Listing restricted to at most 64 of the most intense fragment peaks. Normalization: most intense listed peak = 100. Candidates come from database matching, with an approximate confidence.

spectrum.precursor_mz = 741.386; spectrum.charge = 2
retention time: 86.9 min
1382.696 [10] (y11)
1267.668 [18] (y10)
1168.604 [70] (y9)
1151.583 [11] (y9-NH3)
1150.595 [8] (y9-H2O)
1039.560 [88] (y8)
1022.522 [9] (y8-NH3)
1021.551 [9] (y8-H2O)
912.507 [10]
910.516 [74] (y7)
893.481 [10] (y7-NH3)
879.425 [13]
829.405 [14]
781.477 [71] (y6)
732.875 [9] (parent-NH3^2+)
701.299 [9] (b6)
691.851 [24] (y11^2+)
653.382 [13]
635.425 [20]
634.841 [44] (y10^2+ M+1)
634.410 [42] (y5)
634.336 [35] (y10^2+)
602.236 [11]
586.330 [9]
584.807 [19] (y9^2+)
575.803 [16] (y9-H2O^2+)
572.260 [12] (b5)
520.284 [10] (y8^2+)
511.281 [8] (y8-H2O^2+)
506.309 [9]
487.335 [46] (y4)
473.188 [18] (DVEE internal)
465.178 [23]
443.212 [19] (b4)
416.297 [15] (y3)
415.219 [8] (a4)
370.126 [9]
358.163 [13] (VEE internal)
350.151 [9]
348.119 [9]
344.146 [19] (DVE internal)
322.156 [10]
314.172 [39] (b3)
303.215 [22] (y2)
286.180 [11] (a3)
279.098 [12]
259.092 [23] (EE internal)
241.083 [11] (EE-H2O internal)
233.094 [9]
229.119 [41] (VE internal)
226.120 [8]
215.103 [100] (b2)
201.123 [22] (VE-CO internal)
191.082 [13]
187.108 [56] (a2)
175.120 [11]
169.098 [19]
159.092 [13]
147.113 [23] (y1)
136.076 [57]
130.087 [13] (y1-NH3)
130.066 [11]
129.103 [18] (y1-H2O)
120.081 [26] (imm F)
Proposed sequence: VDVEEEFFALRK, firm, 99%
PTMs: none
Calculated mass: 1480.7562 Da
Bonds covered: 11 of 11

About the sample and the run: organism=Homo sapiens. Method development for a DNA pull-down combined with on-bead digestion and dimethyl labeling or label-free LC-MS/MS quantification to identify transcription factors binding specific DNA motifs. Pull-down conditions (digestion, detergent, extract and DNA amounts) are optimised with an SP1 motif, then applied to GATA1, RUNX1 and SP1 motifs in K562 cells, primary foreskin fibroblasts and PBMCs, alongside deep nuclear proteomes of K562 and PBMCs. Experimental condition: treatment: SP1 motif DNA; method: label-free; digestion: trypsin and LysC. Protein cleavage by trypsin. Dissociation method: HCD.